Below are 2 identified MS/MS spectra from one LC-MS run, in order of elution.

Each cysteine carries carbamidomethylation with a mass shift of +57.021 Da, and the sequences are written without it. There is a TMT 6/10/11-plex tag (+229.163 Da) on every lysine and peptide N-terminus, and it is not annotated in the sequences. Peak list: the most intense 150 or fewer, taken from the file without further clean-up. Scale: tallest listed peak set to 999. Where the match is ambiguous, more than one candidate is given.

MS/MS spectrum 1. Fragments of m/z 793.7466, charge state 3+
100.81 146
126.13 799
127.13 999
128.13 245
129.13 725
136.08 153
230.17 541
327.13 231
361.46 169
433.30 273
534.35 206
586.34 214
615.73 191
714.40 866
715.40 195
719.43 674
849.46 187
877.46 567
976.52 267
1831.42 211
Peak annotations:
| m/z | ion |
|---|---|
| 126.13 | tag reporter |
| 127.13 | tag reporter |
| 128.13 | tag reporter |
| 129.13 | tag reporter |
| 136.08 | imm. Y |
| 230.17 | intact tag |
| 327.13 | internal PND |
| 433.30 | y2 |
| 534.35 | y3 |
| 586.34 | b4 |
| 714.40 | b6 |
| 715.40 | b6 M+1 |
| 719.43 | y5 |
| 849.46 | a7 |
| 877.46 | b7 |
Call: AAVDAGYVPNDMQVGQTGK (fairly confident)
Chemical formula: C97[13C]8H169N25[15N]2O33S
Precursor error: -5.3 ppm
Observed mass: 2378.218 Da
Order not shown by the fragments: A1-D4, A5-G6, V8-V14, G15-Q16, G18-K19

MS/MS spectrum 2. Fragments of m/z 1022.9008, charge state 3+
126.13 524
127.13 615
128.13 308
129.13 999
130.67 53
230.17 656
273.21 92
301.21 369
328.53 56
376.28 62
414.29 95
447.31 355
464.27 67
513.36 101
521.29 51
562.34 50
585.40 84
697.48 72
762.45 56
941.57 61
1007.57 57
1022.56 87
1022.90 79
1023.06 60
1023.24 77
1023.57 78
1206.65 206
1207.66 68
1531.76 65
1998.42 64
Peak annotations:
| m/z | ion |
|---|---|
| 126.13 | tag reporter |
| 127.13 | tag reporter |
| 128.13 | tag reporter |
| 129.13 | tag reporter |
| 230.17 | intact tag |
| 273.21 | a1 |
| 301.21 | b1 |
| 376.28 | y1 |
| 447.31 | y2 |
| 464.27 | b2 |
| 521.29 | b3 |
| 562.34 | y3 |
| 762.45 | y5 |
| 1022.90 | p^3 |
| 1023.24 | p^3 M+1 |
| 1023.57 | p^3 M+2 |
| 1206.65 | y9 |
| 1207.66 | y9 M+1 |
Call: AYGPGLQSSGLSVGKPAEFTVDAK (fairly confident)
Chemical formula: C130[13C]12H227N30[15N]3O41
Precursor error: -6.5 ppm
Observed mass: 3065.681 Da
Order not shown by the fragments: P4-K15, P16-F19, T20-V21

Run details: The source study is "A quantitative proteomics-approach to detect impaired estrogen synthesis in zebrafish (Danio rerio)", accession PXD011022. Organism: Danio rerio. Experimental condition: material: testis; time: 21 days exposure. The protease used was trypsin. The measurements were made on Q Exactive.